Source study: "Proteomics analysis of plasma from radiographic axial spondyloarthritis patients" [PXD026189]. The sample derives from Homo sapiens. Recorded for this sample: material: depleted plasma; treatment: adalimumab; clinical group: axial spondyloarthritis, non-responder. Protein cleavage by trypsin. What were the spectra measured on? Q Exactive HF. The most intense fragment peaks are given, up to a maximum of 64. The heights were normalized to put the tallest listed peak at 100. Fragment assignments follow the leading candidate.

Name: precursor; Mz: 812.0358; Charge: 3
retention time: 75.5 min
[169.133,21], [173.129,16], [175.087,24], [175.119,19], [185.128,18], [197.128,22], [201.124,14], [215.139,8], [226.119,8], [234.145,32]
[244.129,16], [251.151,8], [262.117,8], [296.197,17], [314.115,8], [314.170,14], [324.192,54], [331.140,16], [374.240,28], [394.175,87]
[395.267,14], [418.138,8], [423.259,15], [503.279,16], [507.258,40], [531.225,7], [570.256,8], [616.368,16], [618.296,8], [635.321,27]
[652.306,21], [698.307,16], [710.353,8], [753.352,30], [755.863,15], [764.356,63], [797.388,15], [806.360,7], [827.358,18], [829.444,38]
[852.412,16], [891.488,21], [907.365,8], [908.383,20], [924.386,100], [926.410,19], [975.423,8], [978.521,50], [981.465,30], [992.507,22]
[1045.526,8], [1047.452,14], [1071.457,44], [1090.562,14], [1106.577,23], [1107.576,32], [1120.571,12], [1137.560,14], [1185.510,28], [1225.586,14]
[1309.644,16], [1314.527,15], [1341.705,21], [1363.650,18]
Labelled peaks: 197.128 a2; 234.145 y2; 244.129 internal-DK; 262.117 internal-NF; 296.197 a3; 314.170 internal-VVD; 324.192 b3; 394.175 y3; 395.267 a4; 418.138 internal-C[Carbamidomethyl]EQ; 423.259 b4; 507.258 y4; 531.225 internal-C[Carbamidomethyl]EQI; 570.256 internal-DKYY; 618.296 y5-17; 635.321 y5; 755.863 b12^2; 764.356 y6; 806.360 precursor-17^3; 827.358 b13-17^2; 829.444 b7; 907.365 y7-17; 924.386 y7; 992.507 b8; 1047.452 y16-17^2; 1071.457 y8; 1120.571 b9; 1185.510 y9; 1363.650 b11
ID: [Gln->pyro-Glu]-QIVVDKYYQENFC[Carbamidomethyl]EQIC[Carbamidomethyl]SK, probability 0.90
Matched intensity: 55%
Backbone bonds with an ion: 13 of 18
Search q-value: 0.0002